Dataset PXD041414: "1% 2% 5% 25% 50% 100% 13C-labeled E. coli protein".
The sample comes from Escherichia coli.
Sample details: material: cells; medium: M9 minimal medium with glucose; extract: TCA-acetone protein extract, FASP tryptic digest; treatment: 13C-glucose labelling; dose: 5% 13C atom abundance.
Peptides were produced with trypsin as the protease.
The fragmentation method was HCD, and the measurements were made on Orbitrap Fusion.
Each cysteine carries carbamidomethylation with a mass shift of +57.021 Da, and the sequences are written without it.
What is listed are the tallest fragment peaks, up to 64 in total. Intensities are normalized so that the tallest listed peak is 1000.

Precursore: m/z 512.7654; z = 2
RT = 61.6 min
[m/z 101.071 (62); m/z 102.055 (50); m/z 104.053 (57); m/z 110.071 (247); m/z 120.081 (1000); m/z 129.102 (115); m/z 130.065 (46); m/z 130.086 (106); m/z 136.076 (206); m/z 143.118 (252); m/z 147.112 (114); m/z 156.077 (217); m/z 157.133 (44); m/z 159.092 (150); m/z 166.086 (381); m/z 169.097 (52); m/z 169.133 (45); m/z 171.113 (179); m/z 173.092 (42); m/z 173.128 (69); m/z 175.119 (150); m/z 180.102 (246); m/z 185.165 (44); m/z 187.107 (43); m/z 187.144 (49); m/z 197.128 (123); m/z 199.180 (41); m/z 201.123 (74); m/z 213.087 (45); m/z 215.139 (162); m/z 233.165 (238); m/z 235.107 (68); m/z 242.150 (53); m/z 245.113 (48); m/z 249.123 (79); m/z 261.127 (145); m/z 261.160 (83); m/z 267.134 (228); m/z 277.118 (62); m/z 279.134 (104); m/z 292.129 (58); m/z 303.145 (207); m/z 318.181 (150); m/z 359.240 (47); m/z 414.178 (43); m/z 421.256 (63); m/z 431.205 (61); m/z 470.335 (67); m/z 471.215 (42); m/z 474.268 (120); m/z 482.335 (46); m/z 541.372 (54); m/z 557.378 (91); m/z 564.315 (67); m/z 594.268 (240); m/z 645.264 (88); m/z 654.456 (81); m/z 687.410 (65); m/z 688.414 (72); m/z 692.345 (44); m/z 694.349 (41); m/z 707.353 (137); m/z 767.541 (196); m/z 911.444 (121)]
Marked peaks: 156.077 -> y1 +H; 303.145 -> y2 +F; 431.205 -> y3 +Q; 594.268 -> y4 +Y; 707.353 -> y5 +I; 911.444 -> y7 +GF; 171.113 -> b2 +LG; 318.181 -> b3 +F; 414.178 -> y3-NH3; 143.118 -> a2; 101.071 -> Q immonium; 110.071 -> H immonium; 120.081 -> F immonium; 136.076 -> Y immonium
Leading candidate: LGFIYQFH (confidence 0.99)
Mods: none; Molecular formula: C52H69N11O11; Monoisotopic mass: 1023.5178 Da; Error: -1.5 ppm; Share of listed intensity explained: 40%; Backbone bonds with an ion: 7 of 7; Protein: Lipoprotein-releasing system ATP-binding protein LolD (lolD, Q8X8E3); Taxon: Escherichia coli; Precursor neutral mass: 1023.516 Da; Specificity: one end was not made by the enzyme; Order taken from the database: none